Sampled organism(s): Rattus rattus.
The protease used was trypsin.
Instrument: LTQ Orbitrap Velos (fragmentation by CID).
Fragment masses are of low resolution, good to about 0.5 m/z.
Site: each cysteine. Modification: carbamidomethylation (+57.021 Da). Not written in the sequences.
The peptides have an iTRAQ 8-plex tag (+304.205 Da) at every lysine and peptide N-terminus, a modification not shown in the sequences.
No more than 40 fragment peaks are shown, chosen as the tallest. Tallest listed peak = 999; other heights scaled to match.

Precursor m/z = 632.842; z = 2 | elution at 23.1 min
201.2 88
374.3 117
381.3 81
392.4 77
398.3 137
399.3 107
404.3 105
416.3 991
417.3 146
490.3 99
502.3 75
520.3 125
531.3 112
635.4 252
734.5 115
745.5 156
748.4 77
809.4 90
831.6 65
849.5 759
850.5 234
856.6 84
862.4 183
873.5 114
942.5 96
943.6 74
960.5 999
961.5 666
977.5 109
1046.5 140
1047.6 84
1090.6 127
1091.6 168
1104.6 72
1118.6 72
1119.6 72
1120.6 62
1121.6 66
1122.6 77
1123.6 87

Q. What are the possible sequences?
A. SQDVDQLR, probability 99%

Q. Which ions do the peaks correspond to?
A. 416.3 [y3]; 531.3 [y4]; 745.5 [y6]; 873.5 [y7]; 392.4 [b1]; 520.3 [b2]; 635.4 [b3]; 734.5 [b4]; 849.5 [b5]; 977.5 [b6]; 1090.6 [b7]; 398.3 [y3-H2O]; 502.3 [b2-H2O]; 831.6 [b5-H2O]; 960.5 [b6-NH3]; 417.3 [y3 iso1]; 850.5 [b5 iso1]; 961.5 [b6-NH3 iso1]

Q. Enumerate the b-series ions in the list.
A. b1, b2, b3, b4, b5, b6 and b7.